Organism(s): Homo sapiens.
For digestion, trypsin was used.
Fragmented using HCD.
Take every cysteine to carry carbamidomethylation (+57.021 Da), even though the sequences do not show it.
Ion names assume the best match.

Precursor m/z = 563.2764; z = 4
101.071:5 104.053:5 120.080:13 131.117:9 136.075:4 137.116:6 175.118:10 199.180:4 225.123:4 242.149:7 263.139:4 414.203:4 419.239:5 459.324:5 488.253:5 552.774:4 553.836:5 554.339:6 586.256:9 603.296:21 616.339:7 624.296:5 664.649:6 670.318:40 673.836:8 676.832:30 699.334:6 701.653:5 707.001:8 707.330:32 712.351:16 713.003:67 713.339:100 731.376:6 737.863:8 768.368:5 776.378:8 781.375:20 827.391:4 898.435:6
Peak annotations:
101.071	imm. Q
104.053	imm. M
120.080	imm. F
175.118	y1
225.123	b2-NH3
242.149	b2
414.203	b7 2+
419.239	y3
488.253	y8 2+
552.774	y9 2+
603.296	y10 2+
670.318	y17 3+
676.832	y11 2+
699.334	b6
712.351	y12 2+
713.003	y18 3+
713.339	y18 3+ iso1
776.378	y13 2+
827.391	b7
898.435	b8
Candidates, best first:
1. IQERGDQAFTEREAAEIMR 99%
Formula: C93H152N30O33S; Matched intensity: 69%; Backbone bonds with an ion: 10 of 18; Residues the ladder does not order: E3-D6, R12-E16, I17-M18